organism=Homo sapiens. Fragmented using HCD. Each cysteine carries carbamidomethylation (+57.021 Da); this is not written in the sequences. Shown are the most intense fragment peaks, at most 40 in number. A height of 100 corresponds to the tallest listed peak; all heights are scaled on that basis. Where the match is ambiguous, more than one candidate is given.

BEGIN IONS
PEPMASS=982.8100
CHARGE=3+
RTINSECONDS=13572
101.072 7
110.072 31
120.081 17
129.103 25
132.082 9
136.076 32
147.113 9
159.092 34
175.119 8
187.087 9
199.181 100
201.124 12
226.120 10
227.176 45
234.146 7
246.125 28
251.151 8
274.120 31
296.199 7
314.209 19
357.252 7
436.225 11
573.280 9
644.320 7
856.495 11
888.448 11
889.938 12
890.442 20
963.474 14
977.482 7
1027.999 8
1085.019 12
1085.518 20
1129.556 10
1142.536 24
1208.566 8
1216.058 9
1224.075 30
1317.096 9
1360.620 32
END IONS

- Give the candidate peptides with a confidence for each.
  LISWYDNEFGYSNRVVDLMAHMASK
Confidence in the match: probable, 90%
Could also be: none

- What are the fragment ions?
    147.113 y1
  234.146 y2
  436.225 y4
  573.280 y5
  644.320 y6
  888.448 y8
  889.938 y16++
  963.474 y17++
  1027.999 y18++
  1085.019 y19++
  1142.536 y20++
  1224.075 y21++
  1317.096 y22++
  1360.620 y23++
  227.176 b2
  314.209 b3
  129.103 y1-H2O
  1085.518 y10-NH3
  296.199 b3-H2O
  199.181 a2
  201.124 internal IS
  246.125 internal SW-CO
  274.120 internal SW
  110.072 immonium H
  120.081 immonium F
  136.076 immonium Y
  159.092 immonium W
  890.442 y16++ isotope